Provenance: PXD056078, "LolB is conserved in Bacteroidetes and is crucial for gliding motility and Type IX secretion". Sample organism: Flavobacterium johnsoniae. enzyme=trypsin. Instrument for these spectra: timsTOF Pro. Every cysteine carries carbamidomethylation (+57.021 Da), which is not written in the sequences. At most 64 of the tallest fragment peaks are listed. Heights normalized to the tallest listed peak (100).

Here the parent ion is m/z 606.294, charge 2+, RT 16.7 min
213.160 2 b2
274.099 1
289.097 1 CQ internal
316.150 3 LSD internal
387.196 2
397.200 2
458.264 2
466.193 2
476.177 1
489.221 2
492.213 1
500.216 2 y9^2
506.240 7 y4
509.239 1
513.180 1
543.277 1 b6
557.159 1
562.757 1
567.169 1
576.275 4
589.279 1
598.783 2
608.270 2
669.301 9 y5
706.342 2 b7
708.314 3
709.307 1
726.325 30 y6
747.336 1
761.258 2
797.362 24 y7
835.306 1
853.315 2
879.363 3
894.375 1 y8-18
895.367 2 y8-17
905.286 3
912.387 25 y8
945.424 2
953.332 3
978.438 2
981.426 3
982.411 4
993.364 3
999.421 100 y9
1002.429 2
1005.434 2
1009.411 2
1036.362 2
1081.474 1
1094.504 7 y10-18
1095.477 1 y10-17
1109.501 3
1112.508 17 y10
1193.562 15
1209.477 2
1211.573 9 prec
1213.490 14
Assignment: VLSDAGYCQAK
ID confidence: near certain
Modifications: only the fixed ones; Monoisotopic mass: 1210.5652 Da; Explained intensity: 70%; Bonds covered: 7 of 10; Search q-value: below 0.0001; Source protein: Elongation factor Tu (tuf, A5FIJ9); Observed mass: 1210.573 Da